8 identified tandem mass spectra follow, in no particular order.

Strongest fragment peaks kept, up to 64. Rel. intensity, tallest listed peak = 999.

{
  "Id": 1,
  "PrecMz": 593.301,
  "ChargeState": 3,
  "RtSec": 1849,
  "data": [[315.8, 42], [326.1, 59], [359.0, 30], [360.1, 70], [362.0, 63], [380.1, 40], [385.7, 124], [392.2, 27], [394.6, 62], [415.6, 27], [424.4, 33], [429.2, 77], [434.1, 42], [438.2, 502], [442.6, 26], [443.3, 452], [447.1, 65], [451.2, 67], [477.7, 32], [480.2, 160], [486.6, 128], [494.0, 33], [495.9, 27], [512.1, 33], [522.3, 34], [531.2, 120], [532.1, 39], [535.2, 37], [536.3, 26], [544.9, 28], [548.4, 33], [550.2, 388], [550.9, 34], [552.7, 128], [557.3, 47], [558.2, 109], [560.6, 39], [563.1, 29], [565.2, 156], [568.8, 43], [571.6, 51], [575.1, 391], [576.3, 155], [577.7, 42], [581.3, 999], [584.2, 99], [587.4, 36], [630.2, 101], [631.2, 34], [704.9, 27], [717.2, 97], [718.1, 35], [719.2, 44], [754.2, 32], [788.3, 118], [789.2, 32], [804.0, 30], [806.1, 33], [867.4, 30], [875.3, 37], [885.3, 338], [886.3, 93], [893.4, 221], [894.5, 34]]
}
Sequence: [TMTpro]-ETPSSSPASPQETR (almost certain)
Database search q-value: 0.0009
Interpreted peaks: y7-H2O^2 (385.7) | y7^2 (394.6) | y8^2 (443.3) | y9^2 or b7-H2O^2 (486.6) | b8^2 (531.2) | b2 (535.2) | y11-NH3^2 or y11-H2O^2 (565.2) | b9^2 (575.1) | y5 (630.2) | y5 M+1 (631.2) | y6 (717.2) | y6 M+1 (718.1) | y7 (788.3) | y7 M+1 (789.2) | y8 (885.3) | y8 M+1 (886.3) | b6 (893.4) | b6 M+1 (894.5)

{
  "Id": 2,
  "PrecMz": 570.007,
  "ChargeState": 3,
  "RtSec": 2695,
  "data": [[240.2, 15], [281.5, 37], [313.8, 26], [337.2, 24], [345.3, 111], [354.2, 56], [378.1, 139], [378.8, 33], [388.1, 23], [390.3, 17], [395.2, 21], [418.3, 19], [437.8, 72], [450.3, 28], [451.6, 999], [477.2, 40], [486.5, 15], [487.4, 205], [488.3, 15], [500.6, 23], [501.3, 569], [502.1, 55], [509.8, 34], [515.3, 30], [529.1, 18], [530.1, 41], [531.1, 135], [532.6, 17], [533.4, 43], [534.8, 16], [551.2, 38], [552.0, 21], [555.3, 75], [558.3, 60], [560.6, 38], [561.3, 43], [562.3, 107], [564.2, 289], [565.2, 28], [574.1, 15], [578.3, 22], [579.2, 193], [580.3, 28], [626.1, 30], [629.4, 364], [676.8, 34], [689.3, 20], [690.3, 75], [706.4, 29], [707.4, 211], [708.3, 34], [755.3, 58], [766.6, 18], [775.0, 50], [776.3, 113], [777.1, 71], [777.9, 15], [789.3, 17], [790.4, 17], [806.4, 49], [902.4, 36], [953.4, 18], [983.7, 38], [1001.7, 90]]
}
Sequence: [TMTpro]-IHAEFVQQK[TMTpro] (almost certain)
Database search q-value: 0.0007
Interpreted peaks: b4^2 (378.1) | b5^2 (451.6) | y5^2 (477.2) | b6^2 (501.3) | b2 (555.3) | y2-H2O (561.3) | y2-NH3 (562.3) | parent-H2O^3 (564.2) | y2 (579.2) | y2 M+1 (580.3) | b8^2 (629.4) | y3-NH3 (690.3) | y3 (707.4) | y3 M+1 (708.3) | b4 (755.3) | y4 (806.4) | b5 (902.4) | b6 (1001.7)

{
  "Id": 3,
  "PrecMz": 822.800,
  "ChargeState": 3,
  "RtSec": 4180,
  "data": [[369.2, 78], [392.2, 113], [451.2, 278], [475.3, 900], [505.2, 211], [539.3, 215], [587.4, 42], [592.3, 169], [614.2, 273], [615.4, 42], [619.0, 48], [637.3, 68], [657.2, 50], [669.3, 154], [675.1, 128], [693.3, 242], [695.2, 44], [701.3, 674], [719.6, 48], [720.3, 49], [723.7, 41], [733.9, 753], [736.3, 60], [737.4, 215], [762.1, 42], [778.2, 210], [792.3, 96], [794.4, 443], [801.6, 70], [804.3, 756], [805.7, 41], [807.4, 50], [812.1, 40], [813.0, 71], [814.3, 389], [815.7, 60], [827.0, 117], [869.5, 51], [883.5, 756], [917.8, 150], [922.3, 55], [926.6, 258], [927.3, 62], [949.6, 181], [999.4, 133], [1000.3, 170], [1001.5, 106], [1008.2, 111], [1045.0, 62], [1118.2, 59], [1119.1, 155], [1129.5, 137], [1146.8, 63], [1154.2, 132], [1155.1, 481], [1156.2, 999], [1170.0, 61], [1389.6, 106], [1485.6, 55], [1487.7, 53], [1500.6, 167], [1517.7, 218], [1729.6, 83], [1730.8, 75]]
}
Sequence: [TMTpro]-K[TMTpro]PDQPYEWLSYK[TMTpro] (almost certain)
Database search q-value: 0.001
Interpreted peaks: b1^2 (369.2) | y1 (451.2) | b3^2 (475.3) | b4^2 (539.3) | y2 (614.2) | y2 M+1 (615.4) | b6^2 (669.3) | y8^2 (695.2) | y3 (701.3) | b7^2 (733.9) | b1 (737.4) | y4 (814.3) | b8^2 (827.0) | b9^2 (883.5) | b10-H2O^2 (917.8) | b10^2 (926.6) | b3 (949.6) | b11-H2O^2 (999.4) | b11^2 (1008.2) | y6 (1129.5) | y8 (1389.6) | y9 (1517.7) | y11 (1729.6) | y11 M+1 (1730.8)

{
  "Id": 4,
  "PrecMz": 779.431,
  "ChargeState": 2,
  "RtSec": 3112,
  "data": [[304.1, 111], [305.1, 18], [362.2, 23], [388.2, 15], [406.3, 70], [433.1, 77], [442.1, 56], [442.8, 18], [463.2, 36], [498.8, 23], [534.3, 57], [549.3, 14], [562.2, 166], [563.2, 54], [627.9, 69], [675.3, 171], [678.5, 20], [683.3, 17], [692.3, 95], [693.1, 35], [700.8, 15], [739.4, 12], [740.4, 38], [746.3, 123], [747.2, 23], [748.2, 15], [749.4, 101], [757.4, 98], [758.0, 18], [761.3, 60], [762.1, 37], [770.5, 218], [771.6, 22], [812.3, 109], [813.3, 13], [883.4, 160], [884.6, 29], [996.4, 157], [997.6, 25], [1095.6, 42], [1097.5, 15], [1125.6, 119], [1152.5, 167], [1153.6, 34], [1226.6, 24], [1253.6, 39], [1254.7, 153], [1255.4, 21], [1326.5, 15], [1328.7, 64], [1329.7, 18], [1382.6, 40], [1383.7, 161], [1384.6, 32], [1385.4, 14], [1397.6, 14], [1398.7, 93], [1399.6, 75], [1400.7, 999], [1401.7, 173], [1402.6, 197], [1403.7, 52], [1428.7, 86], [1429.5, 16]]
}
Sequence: [TMTpro]-TGVLAHLEEER (almost certain)
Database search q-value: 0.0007
Interpreted peaks: y2 (304.1) | b1 (406.3) | y3 (433.1) | b2 (463.2) | a3 (534.3) | y4 or b3 (562.2) | y5 or b4 (675.3) | b10^2 (692.3) | b5 (746.3) | b5 M+1 (747.2) | parent-H2O^2 (770.5) | y6 (812.3) | y6 M+1 (813.3) | y7 or b6 (883.4) | y8 (996.4) | y8 M+1 (997.6) | y9 (1095.6) | b8 (1125.6) | y10 (1152.5) | y10 M+1 (1153.6) | a9 (1226.6) | b9 (1254.7) | b10 (1383.7) | b10 M+1 (1384.6)

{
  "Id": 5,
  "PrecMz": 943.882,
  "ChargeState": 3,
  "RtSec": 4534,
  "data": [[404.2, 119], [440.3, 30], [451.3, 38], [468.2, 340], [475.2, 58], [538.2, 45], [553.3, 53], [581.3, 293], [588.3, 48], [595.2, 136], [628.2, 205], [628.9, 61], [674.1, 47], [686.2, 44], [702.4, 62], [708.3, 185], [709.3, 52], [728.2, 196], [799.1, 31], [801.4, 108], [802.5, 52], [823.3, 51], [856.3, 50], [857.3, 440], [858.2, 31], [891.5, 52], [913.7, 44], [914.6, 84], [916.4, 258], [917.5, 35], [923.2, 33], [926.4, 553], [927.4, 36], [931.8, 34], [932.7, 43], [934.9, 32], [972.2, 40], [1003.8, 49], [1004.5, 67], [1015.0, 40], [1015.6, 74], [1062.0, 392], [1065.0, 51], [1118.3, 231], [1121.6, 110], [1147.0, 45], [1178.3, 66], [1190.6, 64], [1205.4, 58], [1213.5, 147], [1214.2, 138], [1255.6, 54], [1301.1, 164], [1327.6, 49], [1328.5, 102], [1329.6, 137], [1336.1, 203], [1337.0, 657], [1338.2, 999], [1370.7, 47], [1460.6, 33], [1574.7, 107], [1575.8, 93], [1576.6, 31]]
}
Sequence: [TMTpro]-VALNVSC[Carbamidomethyl]ANLLDK[TMTpro]DIGSK[TMTpro] (almost certain)
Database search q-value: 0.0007
Interpreted peaks: b1 (404.2) | y1 (451.3) | b2 (475.2) | y2 (538.2) | b3 (588.3) | y3 (595.2) | y6^2 (628.2) | b4 (702.4) | y4 (708.3) | y4 M+1 (709.3) | y9^2 (799.1) | b5 (801.4) | b5 M+1 (802.5) | y5 (823.3) | y11^2 (891.5) | y13^2 (1015.0) | b14^2 (1062.0) | b15^2 (1118.3) | y15^2 (1121.6) | y16^2 (1178.3) | y17^2 (1213.5) | y6 (1255.6) | b10-NH3 (1329.6) | y7 (1370.7) | b12 (1574.7) | b12 M+1 (1575.8)

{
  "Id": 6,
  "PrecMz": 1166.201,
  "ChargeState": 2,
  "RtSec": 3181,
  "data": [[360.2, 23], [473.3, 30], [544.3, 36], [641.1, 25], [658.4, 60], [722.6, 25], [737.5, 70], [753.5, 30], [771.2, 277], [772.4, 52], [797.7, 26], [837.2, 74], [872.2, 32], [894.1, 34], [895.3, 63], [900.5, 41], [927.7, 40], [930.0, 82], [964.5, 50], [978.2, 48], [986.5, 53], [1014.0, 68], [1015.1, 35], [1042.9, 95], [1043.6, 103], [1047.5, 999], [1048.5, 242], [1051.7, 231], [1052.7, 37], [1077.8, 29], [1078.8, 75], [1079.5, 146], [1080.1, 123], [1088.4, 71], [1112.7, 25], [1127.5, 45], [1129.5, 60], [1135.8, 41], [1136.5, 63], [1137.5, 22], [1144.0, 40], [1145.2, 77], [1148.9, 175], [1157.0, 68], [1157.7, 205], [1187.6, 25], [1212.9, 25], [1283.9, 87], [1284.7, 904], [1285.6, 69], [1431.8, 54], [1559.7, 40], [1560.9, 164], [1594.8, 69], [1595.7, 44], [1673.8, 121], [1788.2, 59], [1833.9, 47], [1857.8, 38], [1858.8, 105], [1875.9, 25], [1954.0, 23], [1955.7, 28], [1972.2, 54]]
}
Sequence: [TMTpro]-K[TMTpro]K[TMTpro]DFELNALNAR (almost certain)
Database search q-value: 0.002
Interpreted peaks: y3 (360.2) | y4 (473.3) | y5 (544.3) | y6-NH3 (641.1) | b1 (737.5) | y7 (771.2) | y7 M+1 (772.4) | y8 (900.5) | b8^2 (930.0) | b9^2 (986.5) | b10^2 (1043.6) | y9 (1047.5) | y9 M+1 (1048.5) | b11^2 (1079.5) | b3 (1284.7) | b3 M+1 (1285.6) | b4 (1431.8) | b5 (1560.9) | y11 (1594.8) | y11 M+1 (1595.7) | b6 (1673.8) | b9-H2O (1954.0) | b9 (1972.2)

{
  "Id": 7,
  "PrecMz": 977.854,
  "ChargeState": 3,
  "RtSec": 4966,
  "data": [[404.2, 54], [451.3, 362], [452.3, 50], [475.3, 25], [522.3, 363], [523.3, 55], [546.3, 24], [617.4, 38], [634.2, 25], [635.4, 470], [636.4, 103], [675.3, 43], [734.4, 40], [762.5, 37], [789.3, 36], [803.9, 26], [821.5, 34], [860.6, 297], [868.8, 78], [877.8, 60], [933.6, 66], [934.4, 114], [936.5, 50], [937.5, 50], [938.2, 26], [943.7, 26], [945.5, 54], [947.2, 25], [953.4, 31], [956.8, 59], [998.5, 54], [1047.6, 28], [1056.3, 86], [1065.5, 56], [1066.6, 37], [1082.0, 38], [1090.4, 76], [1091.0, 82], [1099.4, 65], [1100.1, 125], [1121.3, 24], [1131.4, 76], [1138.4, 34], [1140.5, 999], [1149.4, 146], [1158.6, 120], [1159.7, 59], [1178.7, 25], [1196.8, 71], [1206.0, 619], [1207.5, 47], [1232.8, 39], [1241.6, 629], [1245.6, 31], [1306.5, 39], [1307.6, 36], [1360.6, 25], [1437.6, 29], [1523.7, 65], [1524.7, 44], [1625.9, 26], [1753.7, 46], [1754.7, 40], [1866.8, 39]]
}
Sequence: [TMTpro]-VAAENAIGQSDYTEIEDSVLAK[TMTpro] (almost certain)
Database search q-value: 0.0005
Interpreted peaks: b1 (404.2) | y1 (451.3) | y1 M+1 (452.3) | b2 (475.3) | y2 (522.3) | y2 M+1 (523.3) | b3 (546.3) | y3-H2O (617.4) | y3 (635.4) | y3 M+1 (636.4) | b4 (675.3) | y4 (734.4) | b12^2 (762.5) | b5 (789.3) | b13-H2O^2 (803.9) | y5 (821.5) | b15^2 (934.4) | y6 (936.5) | a7 (945.5) | b16^2 (998.5) | b17^2 (1056.3) | y7 (1065.5) | y7 M+1 (1066.6) | b18-H2O^2 or b18-NH3^2 (1091.0) | b18^2 (1099.4) | b19^2 (1149.4) | b9 (1158.6) | b9 M+1 (1159.7) | y8 (1178.7) | b20^2 (1206.0) | b21^2 (1241.6) | b10 (1245.6) | b11 (1360.6) | b12 (1523.7) | b12 M+1 (1524.7) | b14 (1753.7) | b14 M+1 (1754.7) | b15 (1866.8)

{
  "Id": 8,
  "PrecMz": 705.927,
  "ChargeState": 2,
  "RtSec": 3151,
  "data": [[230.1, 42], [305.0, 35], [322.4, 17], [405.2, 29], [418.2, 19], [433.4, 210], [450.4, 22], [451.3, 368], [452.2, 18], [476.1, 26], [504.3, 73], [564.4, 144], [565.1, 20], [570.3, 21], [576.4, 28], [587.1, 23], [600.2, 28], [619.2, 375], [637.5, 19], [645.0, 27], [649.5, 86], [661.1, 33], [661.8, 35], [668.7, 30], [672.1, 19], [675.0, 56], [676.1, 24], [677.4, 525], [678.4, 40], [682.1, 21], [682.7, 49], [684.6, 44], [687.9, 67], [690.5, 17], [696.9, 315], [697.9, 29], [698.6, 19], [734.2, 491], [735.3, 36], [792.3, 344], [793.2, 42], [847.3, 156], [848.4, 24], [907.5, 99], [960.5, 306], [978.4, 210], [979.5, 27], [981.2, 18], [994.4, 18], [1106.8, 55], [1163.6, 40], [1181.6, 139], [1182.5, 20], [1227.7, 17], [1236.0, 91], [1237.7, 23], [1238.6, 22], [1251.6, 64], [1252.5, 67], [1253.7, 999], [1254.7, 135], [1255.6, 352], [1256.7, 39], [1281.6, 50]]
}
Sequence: [TMTpro]-QADDLLK[TMTpro] (almost certain)
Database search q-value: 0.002
Interpreted peaks: a1 (405.2) | b1 or y1-H2O (433.4) | y1 (451.3) | y1 M+1 (452.2) | b2 (504.3) | y2 (564.4) | b3 (619.2) | y3 (677.4) | y3 M+1 (678.4) | parent-H2O^2 (696.9) | b4 (734.2) | b4 M+1 (735.3) | y4 (792.3) | y4 M+1 (793.2) | b5 (847.3) | b5 M+1 (848.4) | y5 (907.5) | b6 (960.5) | y6 (978.4) | y6 M+1 (979.5)

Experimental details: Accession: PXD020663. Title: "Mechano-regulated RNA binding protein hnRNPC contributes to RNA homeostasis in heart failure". The sample was obtained from Homo sapiens. The study asks how extracellular matrix remodelling in heart failure changes the RNA-binding protein hnRNPC, its localisation to the sarcomeric Z-disk, and alternative splicing. The proteomics part uses hnRNPC immunoprecipitation and TMT-labelled quantitative proteomics. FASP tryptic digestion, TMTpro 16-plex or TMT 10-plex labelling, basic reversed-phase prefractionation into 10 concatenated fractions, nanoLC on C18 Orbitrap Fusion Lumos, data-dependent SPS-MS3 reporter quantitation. The peptides come from proteins digested with trypsin. Fragmentation: CID; instrument: Orbitrap Fusion Lumos. Fragment tolerance: 0.5 m/z.